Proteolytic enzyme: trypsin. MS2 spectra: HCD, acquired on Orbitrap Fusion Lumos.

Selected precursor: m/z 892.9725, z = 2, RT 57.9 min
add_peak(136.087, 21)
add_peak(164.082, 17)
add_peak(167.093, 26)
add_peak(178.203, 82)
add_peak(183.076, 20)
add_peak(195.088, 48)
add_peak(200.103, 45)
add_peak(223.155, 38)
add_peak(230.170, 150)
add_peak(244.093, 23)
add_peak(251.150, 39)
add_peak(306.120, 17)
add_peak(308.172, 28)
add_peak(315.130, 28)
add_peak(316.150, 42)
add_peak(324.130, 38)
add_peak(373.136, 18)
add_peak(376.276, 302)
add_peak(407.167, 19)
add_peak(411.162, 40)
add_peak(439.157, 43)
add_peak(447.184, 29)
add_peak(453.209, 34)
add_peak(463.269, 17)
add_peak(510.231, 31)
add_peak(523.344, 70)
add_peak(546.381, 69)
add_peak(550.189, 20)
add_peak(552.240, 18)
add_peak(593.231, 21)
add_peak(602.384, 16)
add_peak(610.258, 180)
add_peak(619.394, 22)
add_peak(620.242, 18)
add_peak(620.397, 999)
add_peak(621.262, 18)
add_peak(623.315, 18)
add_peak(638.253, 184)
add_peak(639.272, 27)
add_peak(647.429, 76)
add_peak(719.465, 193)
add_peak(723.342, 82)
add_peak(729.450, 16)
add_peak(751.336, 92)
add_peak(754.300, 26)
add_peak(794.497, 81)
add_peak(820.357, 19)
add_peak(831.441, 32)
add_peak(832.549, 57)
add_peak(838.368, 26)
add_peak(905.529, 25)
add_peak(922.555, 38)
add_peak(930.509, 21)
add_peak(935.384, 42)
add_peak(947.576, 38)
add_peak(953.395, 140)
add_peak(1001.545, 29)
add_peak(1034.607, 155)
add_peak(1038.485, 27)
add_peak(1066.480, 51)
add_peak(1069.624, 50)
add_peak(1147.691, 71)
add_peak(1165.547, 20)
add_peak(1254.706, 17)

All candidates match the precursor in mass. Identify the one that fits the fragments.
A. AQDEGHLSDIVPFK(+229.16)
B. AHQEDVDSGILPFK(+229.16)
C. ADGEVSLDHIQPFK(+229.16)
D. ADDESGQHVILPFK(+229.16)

Option: A; peptide: AQDEGHLSDIVPFK(+229.16). The number of matched b and y ions is 16 for A, 4 for B, 6 for C and 4 for D.

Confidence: 0.99
Interpreted peaks:
167.09  GH-CO internal
183.08  b2-NH3
195.09  GH internal
200.10  b2
223.16  HL-CO internal
230.17  whole tag
244.09  QD internal
251.15  HL internal
306.12  EGH-H2O internal
308.17  GHL internal
315.13  b3
316.15  LSD internal
324.13  EGH internal
373.14  QDE internal
376.28  y1
439.16  DEGH internal
453.21  HLSD internal
523.34  y2
602.38  y3-H2O
610.26  a6
620.24  b6-H2O
620.40  y3
638.25  b6
719.47  y4
723.34  a7
751.34  b7
820.36  b8-H2O
832.55  y5
838.37  b8
935.38  b9-H2O
947.58  y6
953.40  b9
1034.61  y7
1038.49  a10
1066.48  b10
1147.69  y8
1165.55  b11